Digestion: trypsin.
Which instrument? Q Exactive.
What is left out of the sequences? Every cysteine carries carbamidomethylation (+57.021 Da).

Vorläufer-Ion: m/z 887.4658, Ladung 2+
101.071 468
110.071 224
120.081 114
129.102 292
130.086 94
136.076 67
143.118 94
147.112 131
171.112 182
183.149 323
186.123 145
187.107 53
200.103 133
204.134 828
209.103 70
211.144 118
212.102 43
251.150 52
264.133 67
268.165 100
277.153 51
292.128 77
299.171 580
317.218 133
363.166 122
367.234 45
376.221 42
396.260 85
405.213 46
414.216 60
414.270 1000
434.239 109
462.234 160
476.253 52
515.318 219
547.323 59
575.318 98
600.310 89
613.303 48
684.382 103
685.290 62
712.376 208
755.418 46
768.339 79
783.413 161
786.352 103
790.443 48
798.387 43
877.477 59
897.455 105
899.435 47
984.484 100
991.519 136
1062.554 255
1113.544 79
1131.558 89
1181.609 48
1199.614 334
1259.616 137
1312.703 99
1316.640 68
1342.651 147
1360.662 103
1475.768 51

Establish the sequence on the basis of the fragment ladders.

The 2+ precursor ion, m/z 887.4658, has neutral mass 1772.917 Da.

Reading the y ions from the C-terminus, with water plus a proton (19.018) as the start:
y1 147.112: +128.094 = K
y2 204.134: +57.022 = G
y3 317.218: +113.084 = L/I
y4 414.270: +97.052 = P
y5 515.318: +101.048 = T
y7 790.443: +275.125 = a gap that may be F + Q, or K + M(+15.99) (this step gives no order)
y8 877.477: +87.034 = S
y9 991.519: +114.042 = N
y10 1062.554: +71.035 = A
y11 1199.614: +137.060 = H
y12 1312.703: +113.089 = L/I
y13 1475.768: +163.065 = Y
Subtracting the last y ion from MH+: 298.16 = an unresolved gap

The b ladder begins at 1.007 (a proton) and is read from the N-terminus:
b2 171.112: +170.105 = a gap that may be A + V, or G + L/I (this step gives no order)
b3 299.171: +128.059 = Q
b4 462.234: +163.063 = Y
b5 575.318: +113.084 = L/I
b6 712.376: +137.058 = H
b7 783.413: +71.037 = A
b8 897.455: +114.042 = N
b9 984.484: +87.029 = S
b10 1131.558: +147.074 = F
b11 1259.616: +128.058 = Q
b12 1360.662: +101.046 = T

The steps fix (170.105 Da)QYLHANSFQTPLGK, where a mass stands for residues that they leave open. I and L are not distinguished.

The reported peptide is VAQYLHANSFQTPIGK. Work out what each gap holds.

- VA: calculated 170.106, observed 170.105
Its calculated mass is 1772.921 Da, and the precursor gives 1772.917.

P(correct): 0.99
Assignments:
mz,ion
101.071,imm. Q
110.071,imm. H
120.081,imm. F
129.102,y1-H2O+
130.086,y1-NH3+
136.076,imm. Y
143.118,a2+
147.112,y1+
171.112,b2+
183.149,int PI-CO
186.123,y2-H2O+
187.107,y2-NH3+
200.103,int AQ
204.134,y2+
209.103,int HA
211.144,int PI
251.150,int LH
264.133,int QY-CO
268.165,int PIG
277.153,int YL
292.128,int QY
299.171,b3+
317.218,y3+
363.166,int AQY
396.260,y4-H2O+
405.213,int QYL
414.216,int YLH
414.270,y4+
434.239,a4+
462.234,b4+
476.253,int AQYL
515.318,y5+
547.323,a5+
575.318,b5+
600.310,y11++
684.382,a6+
712.376,b6+
755.418,a7+
783.413,b7+
790.443,y7+
877.477,y8+
897.455,b8+
984.484,b9+
991.519,y9+
1062.554,y10+
1113.544,b10-H2O+
1131.558,b10+
1181.609,y11-H2O+
1199.614,y11+
1259.616,b11+
1312.703,y12+
1342.651,b12-H2O+
1360.662,b12+
1475.768,y13+